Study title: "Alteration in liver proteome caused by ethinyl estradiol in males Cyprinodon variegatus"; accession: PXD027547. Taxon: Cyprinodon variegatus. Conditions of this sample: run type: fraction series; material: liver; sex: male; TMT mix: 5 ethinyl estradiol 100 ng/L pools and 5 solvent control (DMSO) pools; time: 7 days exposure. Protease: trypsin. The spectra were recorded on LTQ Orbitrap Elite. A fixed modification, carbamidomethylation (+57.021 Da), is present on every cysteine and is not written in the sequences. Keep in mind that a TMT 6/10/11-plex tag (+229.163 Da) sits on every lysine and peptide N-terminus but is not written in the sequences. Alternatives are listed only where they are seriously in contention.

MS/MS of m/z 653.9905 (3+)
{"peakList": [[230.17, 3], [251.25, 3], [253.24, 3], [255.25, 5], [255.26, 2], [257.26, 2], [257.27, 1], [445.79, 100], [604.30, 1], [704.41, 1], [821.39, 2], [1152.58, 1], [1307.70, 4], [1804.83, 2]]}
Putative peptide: VYCTETRPYNQGSR
P(correct): 60%
Measured neutral mass: 1958.950 Da
Labelled peaks:
mz,ion
821.39,y(7)
604.30,y(10)^2 +ETR
230.17,cleaved tag